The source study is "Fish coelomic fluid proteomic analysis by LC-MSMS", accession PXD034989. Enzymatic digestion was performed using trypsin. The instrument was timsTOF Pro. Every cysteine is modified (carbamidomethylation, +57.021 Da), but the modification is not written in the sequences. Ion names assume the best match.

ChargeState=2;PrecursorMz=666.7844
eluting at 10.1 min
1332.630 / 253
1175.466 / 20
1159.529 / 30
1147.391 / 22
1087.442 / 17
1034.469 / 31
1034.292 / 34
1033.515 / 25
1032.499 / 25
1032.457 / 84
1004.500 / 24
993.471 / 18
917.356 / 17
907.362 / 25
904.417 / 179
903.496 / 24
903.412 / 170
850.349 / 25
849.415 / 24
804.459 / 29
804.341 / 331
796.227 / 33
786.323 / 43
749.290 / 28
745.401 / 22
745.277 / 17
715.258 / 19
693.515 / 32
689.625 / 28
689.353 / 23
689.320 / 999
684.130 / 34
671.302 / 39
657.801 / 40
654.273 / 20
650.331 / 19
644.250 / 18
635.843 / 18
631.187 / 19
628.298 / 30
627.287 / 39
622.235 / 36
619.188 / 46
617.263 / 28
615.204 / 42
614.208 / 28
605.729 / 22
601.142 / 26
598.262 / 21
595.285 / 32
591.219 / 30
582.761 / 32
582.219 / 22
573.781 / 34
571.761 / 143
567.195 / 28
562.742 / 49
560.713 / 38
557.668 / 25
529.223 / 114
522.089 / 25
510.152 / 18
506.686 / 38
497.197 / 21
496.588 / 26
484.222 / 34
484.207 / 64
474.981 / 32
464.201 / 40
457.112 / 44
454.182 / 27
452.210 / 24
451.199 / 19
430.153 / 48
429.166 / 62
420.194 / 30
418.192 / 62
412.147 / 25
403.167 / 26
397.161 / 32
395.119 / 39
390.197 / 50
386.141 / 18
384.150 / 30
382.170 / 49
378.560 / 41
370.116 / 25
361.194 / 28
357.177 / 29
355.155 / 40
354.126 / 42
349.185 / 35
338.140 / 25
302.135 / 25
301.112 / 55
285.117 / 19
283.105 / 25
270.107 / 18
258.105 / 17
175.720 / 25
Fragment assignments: int(QE) = 258.105 | b3-H2O = 283.105 | b3 = 301.112 | y3 = 349.185 | int(QEV) = 357.177 | b4-H2O = 412.147 | b4 = 430.153 | y8 2+ = 452.210 | b5 = 529.223 | y10-H2O 2+ = 571.761 | b6 = 644.250 | y6-H2O = 671.302 | y6 = 689.320 | y7 = 804.341 | y8 = 903.412 | y8 M+1 = 904.417 | y9 = 1032.457
Call: DGQEVDPQDSSR, fairly high, 90%
Monoisotopic mass: 1331.5590 Da; Share of listed intensity explained: 46%; Bonds covered: 5 of 11; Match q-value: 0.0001; Observed mass: 1331.554 Da